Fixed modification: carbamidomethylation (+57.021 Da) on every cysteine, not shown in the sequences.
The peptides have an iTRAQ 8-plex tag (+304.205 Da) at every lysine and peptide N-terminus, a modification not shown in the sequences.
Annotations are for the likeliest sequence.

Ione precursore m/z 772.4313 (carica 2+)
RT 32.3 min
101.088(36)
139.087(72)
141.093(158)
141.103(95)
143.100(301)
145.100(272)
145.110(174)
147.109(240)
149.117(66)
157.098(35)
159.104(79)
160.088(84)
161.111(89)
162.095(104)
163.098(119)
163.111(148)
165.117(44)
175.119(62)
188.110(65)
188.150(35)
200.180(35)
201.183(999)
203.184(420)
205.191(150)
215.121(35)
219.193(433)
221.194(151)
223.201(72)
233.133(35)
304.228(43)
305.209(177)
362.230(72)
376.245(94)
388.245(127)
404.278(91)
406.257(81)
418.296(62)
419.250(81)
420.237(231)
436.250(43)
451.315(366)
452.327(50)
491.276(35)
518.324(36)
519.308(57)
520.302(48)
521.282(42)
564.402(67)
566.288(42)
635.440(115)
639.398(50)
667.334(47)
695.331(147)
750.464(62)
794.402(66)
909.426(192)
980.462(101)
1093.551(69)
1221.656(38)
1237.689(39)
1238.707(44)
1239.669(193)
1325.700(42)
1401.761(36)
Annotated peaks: cleaved tag at 305.209, b1 at 406.257, y1 at 451.315, y2 at 564.402, b2 at 566.288, y3 at 635.440, a3 at 667.334, b3 at 695.331, y4 at 750.464, b4 at 794.402, b5 at 909.426, b6 at 980.462, b7 at 1093.551
Best candidate: TCEVDALK
P(correct): 0.99
Explained intensity: 20%
Taxon: Homo sapiens
Residues whose order the peaks leave open: none

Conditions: Taxonomy: Homo sapiens. Conditions of this sample: material: uterosacral ligament connective tissue. Protease used: trypsin. For these measurements the instrument was Q Exactive.